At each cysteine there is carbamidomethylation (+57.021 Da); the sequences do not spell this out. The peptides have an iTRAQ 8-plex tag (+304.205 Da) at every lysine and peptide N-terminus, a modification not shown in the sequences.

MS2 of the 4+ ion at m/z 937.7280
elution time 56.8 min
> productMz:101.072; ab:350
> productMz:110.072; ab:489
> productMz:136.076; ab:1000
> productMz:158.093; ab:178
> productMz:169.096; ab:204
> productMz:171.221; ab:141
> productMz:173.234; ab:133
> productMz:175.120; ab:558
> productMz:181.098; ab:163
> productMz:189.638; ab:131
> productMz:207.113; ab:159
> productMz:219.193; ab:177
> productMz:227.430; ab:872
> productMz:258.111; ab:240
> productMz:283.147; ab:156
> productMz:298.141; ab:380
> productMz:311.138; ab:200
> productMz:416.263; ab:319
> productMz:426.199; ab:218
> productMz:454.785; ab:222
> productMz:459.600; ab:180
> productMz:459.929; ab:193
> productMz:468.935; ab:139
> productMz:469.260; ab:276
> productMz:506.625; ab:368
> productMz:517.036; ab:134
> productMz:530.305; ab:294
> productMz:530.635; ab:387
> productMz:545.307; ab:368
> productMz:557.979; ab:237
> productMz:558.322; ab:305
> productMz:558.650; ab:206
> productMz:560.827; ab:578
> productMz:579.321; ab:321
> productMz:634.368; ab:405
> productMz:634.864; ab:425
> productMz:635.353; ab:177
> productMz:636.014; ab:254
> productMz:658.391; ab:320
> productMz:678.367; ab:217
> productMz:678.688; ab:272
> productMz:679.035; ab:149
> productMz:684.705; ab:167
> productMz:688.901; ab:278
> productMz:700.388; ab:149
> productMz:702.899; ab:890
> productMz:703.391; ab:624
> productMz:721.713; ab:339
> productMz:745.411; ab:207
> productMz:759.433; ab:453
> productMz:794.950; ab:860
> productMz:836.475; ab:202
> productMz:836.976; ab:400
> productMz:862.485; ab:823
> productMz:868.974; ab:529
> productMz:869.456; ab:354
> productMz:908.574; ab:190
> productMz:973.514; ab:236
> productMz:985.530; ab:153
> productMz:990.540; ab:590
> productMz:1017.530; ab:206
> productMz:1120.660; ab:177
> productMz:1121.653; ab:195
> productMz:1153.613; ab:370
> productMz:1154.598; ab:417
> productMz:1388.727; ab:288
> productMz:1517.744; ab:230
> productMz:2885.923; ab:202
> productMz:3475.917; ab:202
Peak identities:
- Q immonium, 101.072
- H immonium, 110.072
- Y immonium, 136.076
- y(1)-NH3, 158.093
- int. PA, 169.096
- y(1), 175.120
- int. EQ, 258.111
- int. FY-CO, 283.147
- int. PAE, 298.141
- int. FY, 311.138
- y(3), 416.263
- int. PAEQ, 426.199
- b(7)+++, 468.935
- int. FHLA, 469.260
- b(8)+++, 506.625
- b(9)+++, 530.305
- b(9)+++ iso1, 530.635
- y(4), 545.307
- b(5)++, 560.827
- b(10)+++, 579.321
- b(6)++, 634.368
- b(6)++ iso1, 634.864
- b(12)+++, 635.353
- y(5), 658.391
- b(13)+++, 678.367
- b(7)++, 702.899
- b(8)++, 759.433
- b(9)++, 794.950
- y(7), 862.485
- b(3), 908.574
- y(8)-NH3, 973.514
- y(8), 990.540
- b(5), 1120.660
- y(9), 1153.613
Peptide call: GNKPDFHLAM[+15.9949]PAEQAESFYQGFLEQLR
P(correct): 99%
Formula: C155[13C]14H255N43[15N]2O49S | Theoretical neutral mass: 3746.8976 Da | Precursor mass error: -3.9 ppm | Bonds covered: 16 of 26 | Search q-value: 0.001 | Measured neutral mass: 3746.883 Da | Stretches of unproven order: G1-K3, P4-D5, P11-A12, Q14-F18, G21-F22, Q25-L26

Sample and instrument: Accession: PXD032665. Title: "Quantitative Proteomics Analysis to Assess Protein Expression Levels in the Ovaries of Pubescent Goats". This one is from Capra hircus. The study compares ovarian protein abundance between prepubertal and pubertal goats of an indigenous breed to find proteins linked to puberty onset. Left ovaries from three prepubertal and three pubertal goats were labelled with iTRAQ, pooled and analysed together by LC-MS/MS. The sample: strain: Anhui white goat; material: ovary; itraq mix: prepubertal and pubertal ovaries. Cleavage enzyme: trypsin. MS used: Q Exactive HF.